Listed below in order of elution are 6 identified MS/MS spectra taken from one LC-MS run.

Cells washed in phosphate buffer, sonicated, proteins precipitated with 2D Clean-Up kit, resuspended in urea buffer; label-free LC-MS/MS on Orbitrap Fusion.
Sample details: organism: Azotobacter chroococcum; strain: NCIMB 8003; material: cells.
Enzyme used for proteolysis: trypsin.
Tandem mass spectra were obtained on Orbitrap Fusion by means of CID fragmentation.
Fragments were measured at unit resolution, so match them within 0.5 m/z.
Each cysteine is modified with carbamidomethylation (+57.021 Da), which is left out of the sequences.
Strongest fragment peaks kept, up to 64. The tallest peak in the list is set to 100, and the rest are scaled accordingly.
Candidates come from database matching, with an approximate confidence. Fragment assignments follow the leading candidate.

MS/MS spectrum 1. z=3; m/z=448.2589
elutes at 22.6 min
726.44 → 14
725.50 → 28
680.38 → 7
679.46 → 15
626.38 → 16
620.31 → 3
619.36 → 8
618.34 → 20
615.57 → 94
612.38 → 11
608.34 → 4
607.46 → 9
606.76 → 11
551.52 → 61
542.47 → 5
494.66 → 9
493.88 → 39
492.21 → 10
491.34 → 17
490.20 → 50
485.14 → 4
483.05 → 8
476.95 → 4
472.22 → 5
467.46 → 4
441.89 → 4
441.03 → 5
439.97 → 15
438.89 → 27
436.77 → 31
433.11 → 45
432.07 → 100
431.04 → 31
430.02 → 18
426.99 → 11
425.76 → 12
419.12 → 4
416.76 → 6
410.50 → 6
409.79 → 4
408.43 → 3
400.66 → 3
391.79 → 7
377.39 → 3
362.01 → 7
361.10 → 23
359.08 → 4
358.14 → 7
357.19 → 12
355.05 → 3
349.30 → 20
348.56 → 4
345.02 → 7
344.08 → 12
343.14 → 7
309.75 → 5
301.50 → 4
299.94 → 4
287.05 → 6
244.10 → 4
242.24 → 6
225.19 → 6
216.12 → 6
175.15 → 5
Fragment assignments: y10 2+ at 615.57, y9 2+ at 551.52, y4 at 490.20, y8 2+ at 493.88, b6 at 725.50, y3 at 361.10, y5 at 618.34, y4 iso1 at 491.34, b5 at 626.38, b6 iso1 at 726.44, b3 at 357.19, y5 iso1 at 619.36, y3-H2O at 343.14, y3 iso1 at 362.01, b2-NH3 at 225.19, b2 at 242.24, y4-H2O at 472.22, y5 2+ at 309.75, y1 at 175.15
Peptide candidates:
- IQDRLVKEGER (prob. 0.99)
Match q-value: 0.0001
Precursor neutral mass: 1341.755 Da
Order not shown by the fragments: R4-L5, G9-E10

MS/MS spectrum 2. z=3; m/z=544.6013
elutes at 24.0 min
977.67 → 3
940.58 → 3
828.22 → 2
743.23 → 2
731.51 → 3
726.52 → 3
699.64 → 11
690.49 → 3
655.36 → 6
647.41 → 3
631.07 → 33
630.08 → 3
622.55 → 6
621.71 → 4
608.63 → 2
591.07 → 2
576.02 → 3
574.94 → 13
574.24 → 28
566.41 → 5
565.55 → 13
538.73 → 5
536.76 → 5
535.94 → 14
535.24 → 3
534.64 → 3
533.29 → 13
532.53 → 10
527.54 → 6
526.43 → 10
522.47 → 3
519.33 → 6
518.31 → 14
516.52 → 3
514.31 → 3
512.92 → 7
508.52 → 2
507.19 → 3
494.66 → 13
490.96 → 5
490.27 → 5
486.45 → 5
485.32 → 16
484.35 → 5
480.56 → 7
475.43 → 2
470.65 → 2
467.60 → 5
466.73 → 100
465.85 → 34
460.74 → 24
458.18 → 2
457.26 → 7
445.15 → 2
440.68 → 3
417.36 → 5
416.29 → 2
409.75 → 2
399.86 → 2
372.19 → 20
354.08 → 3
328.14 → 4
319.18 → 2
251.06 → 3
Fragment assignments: y8 2+ or y13 3+ at 466.73, y12 2+ at 631.07, y11 2+ at 574.24, y13-H2O 3+ at 460.74, b3 at 372.19, b4 at 485.32, y5 at 518.31, y11-H2O 2+ at 565.55, y13 2+ at 699.64, y6 at 655.36, y5 iso1 at 519.33, y4 at 417.36, b4 iso1 at 486.45, y7 2+ at 409.75
Peptide candidates:
- YAHLGTGNYHTGNAR (prob. 0.99)
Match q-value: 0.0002
Precursor neutral mass: 1630.782 Da
Order not shown by the fragments: Y1-A2, G5-N8, G12-R15

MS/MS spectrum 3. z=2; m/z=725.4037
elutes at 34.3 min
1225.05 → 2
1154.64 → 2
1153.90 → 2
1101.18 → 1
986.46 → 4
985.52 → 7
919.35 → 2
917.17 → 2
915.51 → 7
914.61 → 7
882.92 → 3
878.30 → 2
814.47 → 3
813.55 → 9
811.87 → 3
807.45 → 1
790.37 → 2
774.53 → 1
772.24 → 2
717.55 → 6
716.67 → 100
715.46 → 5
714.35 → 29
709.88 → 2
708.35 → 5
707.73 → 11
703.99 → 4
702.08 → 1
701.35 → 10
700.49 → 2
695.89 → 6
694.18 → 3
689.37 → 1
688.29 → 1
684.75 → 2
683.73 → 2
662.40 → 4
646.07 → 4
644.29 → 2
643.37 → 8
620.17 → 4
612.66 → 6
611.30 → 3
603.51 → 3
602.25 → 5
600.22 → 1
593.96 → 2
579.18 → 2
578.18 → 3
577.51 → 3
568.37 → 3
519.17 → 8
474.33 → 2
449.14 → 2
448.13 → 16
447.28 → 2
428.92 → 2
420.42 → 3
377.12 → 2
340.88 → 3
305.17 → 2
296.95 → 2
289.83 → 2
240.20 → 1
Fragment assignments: precursor-H2O 2+ at 716.67, y8 at 714.35, b5-NH3 at 448.13, y9 at 813.55, y7 at 643.37, b6-NH3 at 519.17, y10 at 914.61, y11 at 985.52, a8 at 708.35, y8 iso1 at 715.46, y11 iso1 at 986.46, y9 iso1 at 814.47, y13 2+ at 577.51, b5-NH3 iso1 at 449.14, y7 iso1 at 644.29
Peptide candidates:
- QPAPAATVAPAAASAR (prob. 0.90)
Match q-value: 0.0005
Precursor neutral mass: 1448.793 Da
Order not shown by the fragments: Q1-A3, P4-A5, P10-R16

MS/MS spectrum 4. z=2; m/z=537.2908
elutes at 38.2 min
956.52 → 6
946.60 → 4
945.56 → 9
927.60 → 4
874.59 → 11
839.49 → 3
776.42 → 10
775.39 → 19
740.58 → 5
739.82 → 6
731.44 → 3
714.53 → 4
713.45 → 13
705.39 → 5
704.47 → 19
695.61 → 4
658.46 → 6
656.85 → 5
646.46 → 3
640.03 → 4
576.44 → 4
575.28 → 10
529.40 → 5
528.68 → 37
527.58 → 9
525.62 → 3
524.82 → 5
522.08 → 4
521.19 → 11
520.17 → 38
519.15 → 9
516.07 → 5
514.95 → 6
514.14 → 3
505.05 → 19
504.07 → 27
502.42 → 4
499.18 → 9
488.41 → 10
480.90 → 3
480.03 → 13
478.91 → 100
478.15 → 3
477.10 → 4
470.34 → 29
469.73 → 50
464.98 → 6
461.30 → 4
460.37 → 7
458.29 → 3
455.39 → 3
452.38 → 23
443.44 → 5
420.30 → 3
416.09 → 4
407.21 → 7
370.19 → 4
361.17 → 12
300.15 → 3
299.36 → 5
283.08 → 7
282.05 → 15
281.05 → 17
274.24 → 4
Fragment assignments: b9 2+ at 478.91, precursor-H2O 2+ at 528.68, y8 2+ at 452.38, y7 at 775.39, y6 at 704.47, b3-H2O at 281.05, b7 at 713.45, y3 at 361.17, y5 at 575.28, y7 iso1 at 776.42, b5 at 499.18, y4 at 460.37, b9 at 956.52, y6 iso1 at 705.39, b3 at 299.36, b4 at 370.19, b7 iso1 at 714.53, y2 at 274.24, y5 iso1 at 576.44
Peptide candidates:
- GLQAEDVSRV (prob. 0.99)
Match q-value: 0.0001
Precursor neutral mass: 1072.567 Da
Order not shown by the fragments: G1-L2

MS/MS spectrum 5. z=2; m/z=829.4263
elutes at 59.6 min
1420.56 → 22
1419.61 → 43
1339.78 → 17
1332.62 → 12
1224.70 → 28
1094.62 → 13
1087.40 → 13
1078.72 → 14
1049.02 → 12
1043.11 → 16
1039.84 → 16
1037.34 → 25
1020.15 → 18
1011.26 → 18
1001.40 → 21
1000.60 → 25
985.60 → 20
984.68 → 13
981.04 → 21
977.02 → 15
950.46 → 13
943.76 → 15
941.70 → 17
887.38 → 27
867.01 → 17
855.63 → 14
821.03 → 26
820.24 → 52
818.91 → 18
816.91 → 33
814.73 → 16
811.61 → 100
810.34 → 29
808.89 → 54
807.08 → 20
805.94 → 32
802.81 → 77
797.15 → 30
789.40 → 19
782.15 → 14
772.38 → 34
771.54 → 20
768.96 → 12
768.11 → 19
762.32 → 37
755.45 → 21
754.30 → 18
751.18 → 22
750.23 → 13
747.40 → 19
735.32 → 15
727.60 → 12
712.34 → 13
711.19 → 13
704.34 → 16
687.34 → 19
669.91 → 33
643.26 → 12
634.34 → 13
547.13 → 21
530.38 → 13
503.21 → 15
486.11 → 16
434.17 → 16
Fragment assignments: precursor-H2O 2+ at 820.24, y12 at 1419.61, b11 at 1224.70, y12 iso1 at 1420.56, y4 at 547.13, y6 at 789.40, y3 at 434.17, y5-NH3 at 643.26, y11 at 1332.62
Peptide candidates:
- THSTAELEELLMQR (prob. 0.90)
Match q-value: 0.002
Precursor neutral mass: 1656.838 Da
Order not shown by the fragments: T1-H2, T4-E8, E9-L10, M12-R14

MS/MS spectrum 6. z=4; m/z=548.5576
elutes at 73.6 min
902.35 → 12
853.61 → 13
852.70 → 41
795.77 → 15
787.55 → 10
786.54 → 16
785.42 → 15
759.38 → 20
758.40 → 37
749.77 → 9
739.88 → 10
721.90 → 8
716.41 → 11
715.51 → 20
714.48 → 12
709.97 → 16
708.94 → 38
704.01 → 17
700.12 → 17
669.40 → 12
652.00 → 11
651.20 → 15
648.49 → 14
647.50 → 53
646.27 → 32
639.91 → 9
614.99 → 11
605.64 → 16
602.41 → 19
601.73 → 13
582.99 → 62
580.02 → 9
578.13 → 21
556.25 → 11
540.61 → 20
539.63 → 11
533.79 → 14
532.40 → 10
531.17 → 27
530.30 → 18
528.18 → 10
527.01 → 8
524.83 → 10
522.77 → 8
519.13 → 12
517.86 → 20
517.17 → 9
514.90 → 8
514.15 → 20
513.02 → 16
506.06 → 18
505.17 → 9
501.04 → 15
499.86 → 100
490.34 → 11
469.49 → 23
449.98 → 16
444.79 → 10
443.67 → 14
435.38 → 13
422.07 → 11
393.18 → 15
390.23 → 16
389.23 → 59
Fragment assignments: y11 2+ at 582.99, y3 at 389.23, y12 2+ at 647.50, b16 2+ at 852.70, y6 at 602.41, y13 2+ at 704.01, y3 iso1 at 390.23, b8 2+ at 449.98, b7 at 785.42, b6 at 714.48, b10 2+ at 580.02, b13 2+ at 721.90
Peptide candidates:
- KLDEEVALEMVKGFGGVITR (prob. 0.99)
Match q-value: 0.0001
Precursor neutral mass: 2190.201 Da
Order not shown by the fragments: K1-V6, V11-G13, I18-R20